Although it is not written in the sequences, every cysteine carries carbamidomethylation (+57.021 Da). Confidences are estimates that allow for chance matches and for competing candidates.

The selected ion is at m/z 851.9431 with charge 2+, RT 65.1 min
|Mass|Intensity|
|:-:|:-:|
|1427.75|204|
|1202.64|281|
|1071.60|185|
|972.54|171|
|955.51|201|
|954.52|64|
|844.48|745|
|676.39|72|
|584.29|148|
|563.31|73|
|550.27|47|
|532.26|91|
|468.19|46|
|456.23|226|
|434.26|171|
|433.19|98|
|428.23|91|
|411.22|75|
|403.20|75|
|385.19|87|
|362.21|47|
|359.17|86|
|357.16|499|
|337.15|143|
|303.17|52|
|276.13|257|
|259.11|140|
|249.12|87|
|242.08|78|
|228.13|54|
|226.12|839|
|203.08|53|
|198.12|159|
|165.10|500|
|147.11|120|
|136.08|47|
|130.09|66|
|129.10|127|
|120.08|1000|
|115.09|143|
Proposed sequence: FQPQMVQPALESSLK (secure, 99%)
Mass error: -2.6 ppm
Explained intensity: 78%
Bond coverage: 9 of 14
From protein: Aldo-keto reductase family 1 member C4 (AKR1C4, P17516)
Taxon: Homo sapiens
Order not shown by the fragments: F1-Q2, P3-Q4, P8-A9, S12-L14
Ion assignments:
147.11	y1
434.26	y4
563.31	y5
676.39	y6
844.48	y8
972.54	y9
1071.60	y10
1202.64	y11
1427.75	y13
276.13	b2
129.10	y1-H2O
130.09	y1-NH3
954.52	y9-H2O
955.51	y9-NH3
259.11	b2-NH3
198.12	int QP-CO
226.12	int QP
228.13	int VQ
357.16	int PQM
359.17	int QMV
411.22	int PALE
456.23	int PQMV
584.29	int PQMVQ
120.08	immonium F

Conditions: The sample comes from Homo sapiens. Recorded for this sample: clinical group: histologically normal; time: adult; material: liver; extract: basic reversed-phase peptide fractionation; method: basic reversed-phase fractionation, LTQ Orbitrap Elite; fraction: 21. Note that fragmentation was by HCD.